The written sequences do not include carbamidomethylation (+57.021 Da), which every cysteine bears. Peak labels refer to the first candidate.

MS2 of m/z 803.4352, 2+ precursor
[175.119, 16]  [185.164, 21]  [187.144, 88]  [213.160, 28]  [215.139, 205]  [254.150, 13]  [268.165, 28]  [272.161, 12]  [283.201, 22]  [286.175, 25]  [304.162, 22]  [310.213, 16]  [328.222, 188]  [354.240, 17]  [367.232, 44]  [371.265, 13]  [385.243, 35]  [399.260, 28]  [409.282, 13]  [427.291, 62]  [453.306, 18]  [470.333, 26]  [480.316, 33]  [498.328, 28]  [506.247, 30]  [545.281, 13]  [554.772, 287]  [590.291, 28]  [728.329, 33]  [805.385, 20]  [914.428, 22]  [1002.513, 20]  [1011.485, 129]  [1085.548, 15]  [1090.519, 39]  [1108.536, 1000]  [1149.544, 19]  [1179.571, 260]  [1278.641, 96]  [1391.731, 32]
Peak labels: 175.12: y1 +R, 304.16: y2 +E, 728.33: y6, 914.43: y8 +SV, 1011.49: y9 +P, 506.25: y9^2+, 1108.54: y10 +P, 554.77: y10^2+, 1179.57: y11 +A, 590.29: y11^2+, 1278.64: y12 +V, 1391.73: y13 +L, 215.14: b2 +TL, 328.22: b3 +L, 427.29: b4 +V, 498.33: b5 +A, 1090.52: y10-H2O, 310.21: b3-H2O, 409.28: b4-H2O, 480.32: b5-H2O, 187.14: a2, 470.33: a5, 185.16: LV-CO internal, 213.16: LV internal, 268.17: VAP internal
Leading candidate: TLLVAPPSVASHEER
Estimated probability: 0.99
Also possible: -
Mods: none
Precursor mass error: +2.3 ppm
Bonds covered: 9 of 14
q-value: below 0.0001
Taxon: Sordaria macrospora

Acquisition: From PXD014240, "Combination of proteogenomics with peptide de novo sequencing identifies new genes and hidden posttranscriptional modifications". Species of origin: Sordaria macrospora. Sample conditions: strain: R19027 (wild type); genotype: wild type; genome: PRJNA391581; material: mycelium; time: 7 days; medium: BMM liquid medium; method: trypsin digestion, pH 8. The digestion used trypsin.